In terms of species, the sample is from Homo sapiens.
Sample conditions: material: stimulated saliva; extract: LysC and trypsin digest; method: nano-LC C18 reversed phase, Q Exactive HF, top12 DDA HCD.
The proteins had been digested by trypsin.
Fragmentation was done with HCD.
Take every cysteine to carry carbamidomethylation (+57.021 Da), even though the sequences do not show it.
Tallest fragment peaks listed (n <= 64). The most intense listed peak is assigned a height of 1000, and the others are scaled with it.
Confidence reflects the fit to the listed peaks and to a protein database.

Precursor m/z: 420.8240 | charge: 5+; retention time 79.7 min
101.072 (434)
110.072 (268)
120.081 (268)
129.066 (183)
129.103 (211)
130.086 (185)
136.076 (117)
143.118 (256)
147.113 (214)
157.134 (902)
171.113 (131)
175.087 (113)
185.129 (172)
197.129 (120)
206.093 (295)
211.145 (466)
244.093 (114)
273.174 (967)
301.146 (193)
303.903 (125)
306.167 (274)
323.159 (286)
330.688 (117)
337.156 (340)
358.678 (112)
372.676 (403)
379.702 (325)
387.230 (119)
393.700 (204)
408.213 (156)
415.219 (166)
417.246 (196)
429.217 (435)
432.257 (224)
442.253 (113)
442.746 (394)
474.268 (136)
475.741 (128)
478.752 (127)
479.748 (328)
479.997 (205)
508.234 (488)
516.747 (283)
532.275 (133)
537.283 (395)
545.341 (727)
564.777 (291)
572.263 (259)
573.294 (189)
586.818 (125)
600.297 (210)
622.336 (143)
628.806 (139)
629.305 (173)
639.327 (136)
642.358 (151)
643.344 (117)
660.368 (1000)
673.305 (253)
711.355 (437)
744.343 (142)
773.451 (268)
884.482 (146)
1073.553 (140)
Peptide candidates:
  ALTDRYHAVGDQLDLREK, probability 99%
Mods: none; Formula: C90H146N28O30; Matched intensity: 53%; Backbone bonds with an ion: 10 of 17; Neutral mass: 2099.084 Da
Peak identities:
ion	m/z
y5	660.37
y4^2	273.17
a2	157.13
y4	545.34
b7^2	429.22
imm. Q	101.07
y9^2	537.28
y7-17^2	442.75
imm. H	110.07
y6	773.45
int(AV-28)	143.12
y3	432.26
y1	147.11
y1-18	129.10
b11^2	600.30
y1-17	130.09
b2	185.13
y5-18	642.36
y7-17	884.48
y11^2	622.34
y9	1073.55
y16^3	639.33
int(AV)	171.11
y10^2	586.82
y6^2	387.23
y5^2	330.69
y5-17	643.34
imm. Y	136.08
int(DQ)	244.09
y7-18^2	442.25